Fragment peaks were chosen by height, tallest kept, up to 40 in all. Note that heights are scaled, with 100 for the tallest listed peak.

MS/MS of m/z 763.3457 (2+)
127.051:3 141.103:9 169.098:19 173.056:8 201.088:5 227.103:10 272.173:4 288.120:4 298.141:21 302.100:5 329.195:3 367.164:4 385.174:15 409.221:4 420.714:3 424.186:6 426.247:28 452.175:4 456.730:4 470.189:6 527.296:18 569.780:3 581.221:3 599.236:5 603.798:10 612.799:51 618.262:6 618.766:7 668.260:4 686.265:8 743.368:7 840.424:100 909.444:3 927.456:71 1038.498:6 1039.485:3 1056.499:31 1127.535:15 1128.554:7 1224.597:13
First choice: GDEPAESPSETPGPR - confident
Modified residues: none
Calculated monoisotopic mass: 1524.6692 Da
Error: +5.0 ppm
Bonds covered: 11 of 14
Protein: Opioid growth factor receptor (OGFR, Q9NZT2)
Taxon: Homo sapiens
Measured neutral mass: 1524.677 Da
Residues the ladder does not order: G1-D2, S9-E10, P14-R15
Assigned peaks:
y_8	840.424
y_9	927.456
y_12++	612.799
y_10	1056.499
y_4	426.247
int(EPA)	298.141
int(PA)	169.098
y_5	527.296
y_11	1127.535
int(PAES)	385.174
y_12	1224.597
int(EP)	227.103
y_12-H2O++	603.798
int(PA-CO)	141.103
b_7	686.265
b_2	173.056
y_7	743.368
b_5	470.189
y_10-H2O	1038.498
b_3	302.100
int(AE)	201.088
b_6	599.236
y_4-NH3	409.221
b_5-H2O	452.175
y_2	272.173
int(AES)	288.120
b_7-H2O	668.260
y_8++	420.714
y_9-H2O	909.444
b_6-H2O	581.221
y_3	329.195

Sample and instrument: The sample was sourced from Homo sapiens. Ion dissociation was performed by HCD.